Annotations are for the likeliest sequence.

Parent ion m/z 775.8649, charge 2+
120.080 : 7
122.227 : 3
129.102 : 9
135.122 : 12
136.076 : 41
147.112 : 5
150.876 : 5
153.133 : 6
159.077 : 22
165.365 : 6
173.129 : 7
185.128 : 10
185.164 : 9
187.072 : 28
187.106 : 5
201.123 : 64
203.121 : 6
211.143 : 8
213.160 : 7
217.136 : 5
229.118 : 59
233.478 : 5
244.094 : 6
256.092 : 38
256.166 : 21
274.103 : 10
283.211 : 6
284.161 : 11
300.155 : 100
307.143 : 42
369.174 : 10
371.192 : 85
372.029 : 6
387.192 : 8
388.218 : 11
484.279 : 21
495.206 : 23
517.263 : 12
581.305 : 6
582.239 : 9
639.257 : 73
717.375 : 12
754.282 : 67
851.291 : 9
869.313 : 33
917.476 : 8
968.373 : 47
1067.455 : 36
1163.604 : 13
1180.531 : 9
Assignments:
m/z 300.155: b3
m/z 371.192: b4
m/z 639.257: y6
m/z 754.282: y7
m/z 201.123: a2
m/z 229.118: b2
m/z 968.373: y9
m/z 307.143: y2
m/z 1067.455: y10
m/z 869.313: y8
m/z 495.206: y4
m/z 484.279: b5
m/z 256.166: internal IAA
m/z 185.128: internal IA
m/z 582.239: y5
m/z 185.164: internal LV-CO
m/z 1180.531: y11
m/z 851.291: y8-H2O
m/z 129.102: y1-H2O
m/z 213.160: internal LV
m/z 147.112: y1
Rank 1: DIAALVVDN(deam)GSGMC(cam)K
Conf.: 99%
Chemical formula: C63H107N17O24S2; Intensity explained: 70%; Backbone bonds with an ion: 12 of 14; Protein: Actin, cytoplasmic 1 (ACTB, P60709); Position in protein: 4-18; Protein's organism: Homo sapiens; Order taken from the database: D1-I2, G12-M13

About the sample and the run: Sample source (organism): Homo sapiens. Dynamic SILAC proteomics measured protein degradation rates in quiescent human primary fibroblasts that were wild type, ATG5 knockout or ATG7 knockout. Cells were labeled with heavy arginine and lysine for 0 to 6 days to compare basal autophagic flux between genotypes. The sample: strain: HCA2-hTert; material: primary fibroblasts; genotype: ATG5 knockout; treatment: heavy SILAC labeling (13C6 Arg, 13C6 Lys); time: 6 days of labeling; medium: SILAC MEM with 15% dialyzed FBS; setting: confluent quiescent culture. Fragmentation | HCD.